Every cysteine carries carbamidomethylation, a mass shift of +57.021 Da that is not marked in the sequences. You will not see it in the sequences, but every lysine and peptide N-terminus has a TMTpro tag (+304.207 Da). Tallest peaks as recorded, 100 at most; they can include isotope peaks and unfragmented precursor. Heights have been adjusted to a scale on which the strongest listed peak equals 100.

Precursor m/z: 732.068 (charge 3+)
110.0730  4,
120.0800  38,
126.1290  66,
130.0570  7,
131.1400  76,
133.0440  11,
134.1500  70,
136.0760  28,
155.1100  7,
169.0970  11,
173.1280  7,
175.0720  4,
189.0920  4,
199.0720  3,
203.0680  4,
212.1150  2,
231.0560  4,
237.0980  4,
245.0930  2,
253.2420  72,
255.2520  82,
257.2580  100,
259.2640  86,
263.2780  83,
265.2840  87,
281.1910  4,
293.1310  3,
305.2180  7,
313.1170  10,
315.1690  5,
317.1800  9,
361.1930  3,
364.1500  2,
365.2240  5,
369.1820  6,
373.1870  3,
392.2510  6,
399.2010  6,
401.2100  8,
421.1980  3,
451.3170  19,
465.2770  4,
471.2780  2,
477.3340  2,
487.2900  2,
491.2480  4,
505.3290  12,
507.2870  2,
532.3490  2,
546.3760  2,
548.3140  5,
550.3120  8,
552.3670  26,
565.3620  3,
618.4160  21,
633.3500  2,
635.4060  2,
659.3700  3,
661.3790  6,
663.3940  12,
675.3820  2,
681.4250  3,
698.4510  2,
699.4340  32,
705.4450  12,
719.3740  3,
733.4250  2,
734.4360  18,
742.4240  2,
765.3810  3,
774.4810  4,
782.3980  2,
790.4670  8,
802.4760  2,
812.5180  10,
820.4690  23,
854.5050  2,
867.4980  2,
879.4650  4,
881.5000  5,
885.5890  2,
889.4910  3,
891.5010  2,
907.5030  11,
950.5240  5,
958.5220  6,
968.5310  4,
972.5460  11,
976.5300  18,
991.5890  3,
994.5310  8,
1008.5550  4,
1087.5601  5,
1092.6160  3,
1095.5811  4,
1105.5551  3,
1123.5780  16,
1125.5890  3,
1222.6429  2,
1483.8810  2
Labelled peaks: 451.3170 y1, 552.3670 y2, 699.4340 y3, 812.5180 y4, 972.5460 y5, 505.3290 b2, 618.4160 b3, 705.4450 b4, 820.4690 b5, 907.5030 b6, 994.5310 b7, 1123.5780 b8, 1222.6429 b9, 681.4250 y3-H2O, 889.4910 b6-H2O, 976.5300 b7-H2O, 1105.5551 b8-H2O, 477.3340 a2, 1095.5811 a8, 373.1870 internal VCL, 120.0800 Imm-F, 133.0440 Imm-C(cam), 126.1290 reporter ion, 131.1400 reporter ion, 134.1500 reporter ion
Likeliest peptide: SILSDSSEVCLFTK (99%)
Mods: only the fixed ones | Formula: C84[13C]14H162N18[15N]4O31S | Explained intensity: 37% | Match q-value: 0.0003 | Specificity: one end was not made by the enzyme | Residues the ladder does not order: S1-I2

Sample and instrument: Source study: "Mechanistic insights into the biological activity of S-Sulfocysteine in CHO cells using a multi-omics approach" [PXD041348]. The sample was obtained from Cricetulus griseus. Sample conditions: run type: fraction series; strain: CHO-K1 GS; material: cells; extract: tryptic peptides, high pH reversed-phase fraction; fraction: fraction 3. Peptides were produced with trypsin as the protease. MS instrument: timsTOF Pro.